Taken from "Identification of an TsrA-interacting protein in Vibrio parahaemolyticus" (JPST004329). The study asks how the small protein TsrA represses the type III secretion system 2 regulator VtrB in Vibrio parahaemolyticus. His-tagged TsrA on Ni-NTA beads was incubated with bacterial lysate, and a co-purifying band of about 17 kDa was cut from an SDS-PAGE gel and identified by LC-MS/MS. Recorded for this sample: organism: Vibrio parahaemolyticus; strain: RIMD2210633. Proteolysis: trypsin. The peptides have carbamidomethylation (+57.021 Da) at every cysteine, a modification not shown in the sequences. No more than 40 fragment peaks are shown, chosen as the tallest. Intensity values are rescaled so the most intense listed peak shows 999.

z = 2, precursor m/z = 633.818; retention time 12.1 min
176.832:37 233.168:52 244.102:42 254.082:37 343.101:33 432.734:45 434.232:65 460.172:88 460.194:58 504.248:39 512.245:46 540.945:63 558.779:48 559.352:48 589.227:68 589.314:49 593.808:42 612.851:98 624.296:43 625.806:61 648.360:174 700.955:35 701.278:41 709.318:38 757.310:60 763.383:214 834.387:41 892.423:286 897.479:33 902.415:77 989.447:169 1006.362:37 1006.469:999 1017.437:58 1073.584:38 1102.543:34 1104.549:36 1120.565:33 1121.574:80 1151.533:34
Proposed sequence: FINEDTLTADK
Posterior probability: 99%
Other possibilities: none
Mods: none | Molecular formula: C55H87N13O21 | Calculated monoisotopic mass: 1265.6139 Da | Explained intensity: 59% | Bonds covered: 5 of 10 | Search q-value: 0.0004
Interpreted peaks: a2 (233.168); y4 (434.232); NEDT internal (460.172); b4 (504.248); y6 (648.360); y7 (763.383); y8 (892.423); y9-NH3 (989.447); y9 (1006.469); y10-NH3 (1102.543)